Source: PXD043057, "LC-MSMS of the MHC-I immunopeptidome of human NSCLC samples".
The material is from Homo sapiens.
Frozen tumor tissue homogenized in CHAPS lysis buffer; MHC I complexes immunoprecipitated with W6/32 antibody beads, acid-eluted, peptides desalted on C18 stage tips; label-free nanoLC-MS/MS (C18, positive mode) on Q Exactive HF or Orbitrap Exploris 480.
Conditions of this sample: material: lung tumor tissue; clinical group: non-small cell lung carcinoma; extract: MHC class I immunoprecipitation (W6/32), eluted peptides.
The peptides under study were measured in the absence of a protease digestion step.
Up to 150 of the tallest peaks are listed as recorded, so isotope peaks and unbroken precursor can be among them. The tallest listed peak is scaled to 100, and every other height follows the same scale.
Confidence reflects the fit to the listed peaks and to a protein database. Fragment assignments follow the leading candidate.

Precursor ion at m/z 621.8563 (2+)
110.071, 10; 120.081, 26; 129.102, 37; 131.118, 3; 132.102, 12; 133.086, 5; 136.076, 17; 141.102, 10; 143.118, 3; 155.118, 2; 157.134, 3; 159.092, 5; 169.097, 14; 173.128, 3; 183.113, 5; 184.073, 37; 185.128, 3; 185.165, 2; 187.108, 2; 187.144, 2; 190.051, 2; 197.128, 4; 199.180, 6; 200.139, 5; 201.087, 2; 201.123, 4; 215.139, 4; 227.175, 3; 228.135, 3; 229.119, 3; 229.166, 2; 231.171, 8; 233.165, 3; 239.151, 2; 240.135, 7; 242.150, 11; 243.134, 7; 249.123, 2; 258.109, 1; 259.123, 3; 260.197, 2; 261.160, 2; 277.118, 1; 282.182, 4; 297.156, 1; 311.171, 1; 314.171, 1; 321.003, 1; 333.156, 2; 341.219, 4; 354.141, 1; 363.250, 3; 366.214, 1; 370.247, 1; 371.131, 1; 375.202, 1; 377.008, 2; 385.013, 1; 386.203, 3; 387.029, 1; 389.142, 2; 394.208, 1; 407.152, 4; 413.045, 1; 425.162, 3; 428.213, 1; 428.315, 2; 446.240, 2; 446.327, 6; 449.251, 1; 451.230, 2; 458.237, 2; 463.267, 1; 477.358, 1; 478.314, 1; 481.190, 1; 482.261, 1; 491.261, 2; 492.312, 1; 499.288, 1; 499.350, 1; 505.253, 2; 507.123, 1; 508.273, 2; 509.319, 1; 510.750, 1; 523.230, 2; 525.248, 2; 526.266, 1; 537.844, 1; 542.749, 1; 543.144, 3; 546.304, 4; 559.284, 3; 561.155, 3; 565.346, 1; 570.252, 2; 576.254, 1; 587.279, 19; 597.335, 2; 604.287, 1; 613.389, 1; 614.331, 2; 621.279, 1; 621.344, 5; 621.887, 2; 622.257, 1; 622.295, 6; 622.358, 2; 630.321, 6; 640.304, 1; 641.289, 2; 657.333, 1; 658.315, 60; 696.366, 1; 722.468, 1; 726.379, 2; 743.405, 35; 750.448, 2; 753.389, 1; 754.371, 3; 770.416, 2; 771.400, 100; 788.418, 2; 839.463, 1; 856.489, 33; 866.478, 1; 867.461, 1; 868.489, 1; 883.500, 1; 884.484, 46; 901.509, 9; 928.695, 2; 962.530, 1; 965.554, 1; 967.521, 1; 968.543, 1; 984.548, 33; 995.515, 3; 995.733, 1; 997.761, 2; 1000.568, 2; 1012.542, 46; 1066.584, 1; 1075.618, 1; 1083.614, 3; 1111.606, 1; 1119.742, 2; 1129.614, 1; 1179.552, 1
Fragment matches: 132.102 is y1+, 231.171 is y2+, 314.171 is internal EAL, 341.219 is y3-H2O+, 386.203 is b7++, 458.237 is b4+, 559.284 is a5+, 570.252 is b5-NH3+, 587.279 is b5+, 630.321 is a6+, 640.304 is b6-H2O+, 641.289 is b6-NH3+, 658.315 is b6+, 743.405 is a7+, 753.389 is b7-H2O+, 754.371 is b7-NH3+, 771.400 is b7+, 856.489 is a8+, 866.478 is b8-H2O+, 867.461 is b8-NH3+, 884.484 is b8+, 984.548 is a9+, 995.515 is b9-NH3+, 1012.542 is b9+, 1083.614 is a10+, 1111.606 is b10+
Leading candidate: RETAEALLQVL
Reliability: near certain, 99%
Mods: none
Precursor mass error: +0.1 ppm
Backbone bonds with an ion: 7 of 10
Protein match: Methylenetetrahydrofolate reductase (NADPH) (MTHFR, P42898)
Protein positions: 519-529
Taxon: Homo sapiens
Measured neutral mass: 1241.698 Da